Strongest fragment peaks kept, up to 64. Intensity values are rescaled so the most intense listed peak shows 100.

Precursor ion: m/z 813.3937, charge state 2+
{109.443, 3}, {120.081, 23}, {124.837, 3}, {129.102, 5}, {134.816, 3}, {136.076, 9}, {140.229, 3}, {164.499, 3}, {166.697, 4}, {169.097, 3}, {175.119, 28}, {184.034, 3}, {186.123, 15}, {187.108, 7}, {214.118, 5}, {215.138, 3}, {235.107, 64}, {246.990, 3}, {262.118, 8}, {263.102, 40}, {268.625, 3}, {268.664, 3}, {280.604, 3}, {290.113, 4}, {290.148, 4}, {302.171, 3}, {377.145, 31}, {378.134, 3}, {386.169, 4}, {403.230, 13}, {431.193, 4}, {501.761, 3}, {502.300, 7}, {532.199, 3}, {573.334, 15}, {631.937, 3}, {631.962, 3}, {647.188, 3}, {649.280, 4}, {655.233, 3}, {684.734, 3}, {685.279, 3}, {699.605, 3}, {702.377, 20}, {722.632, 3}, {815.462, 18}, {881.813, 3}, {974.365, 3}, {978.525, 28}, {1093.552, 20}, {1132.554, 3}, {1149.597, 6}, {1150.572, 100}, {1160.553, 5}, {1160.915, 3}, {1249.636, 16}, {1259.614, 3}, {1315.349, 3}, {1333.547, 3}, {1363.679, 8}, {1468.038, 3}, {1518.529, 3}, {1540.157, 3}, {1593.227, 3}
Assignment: DFNVGDYIQ[+0.9840]AVLDR
Conf.: 99%
Elemental formula: C72H108N18O25 | Matched intensity: 78% | Bond coverage: 12 of 13 | Protein: Glycogen phosphorylase, liver form (PYGL, P06737) | Species: Homo sapiens
Matched peaks:
imm F: 120.08
imm Y: 136.08
y1: 175.12
int. NV-CO: 186.12
int. NV: 214.12
a2: 235.11
int. FN: 262.12
b2: 263.10
y2: 290.15
b3: 377.15
int. NVGD: 386.17
y3: 403.23
y4: 502.30
y5: 573.33
y6: 702.38
y7: 815.46
y8: 978.53
y9: 1093.55
y10-H2O: 1132.55
y10: 1150.57
y11: 1249.64
y12: 1363.68

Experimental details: The sample derives from Homo sapiens. Experimental condition: clinical group: histologically normal; time: adult; material: liver; extract: basic reversed-phase peptide fractionation; method: basic reversed-phase fractionation, LTQ Orbitrap Velos; fraction: 22. Enzyme used for proteolysis: trypsin. Fragmentation mode: HCD.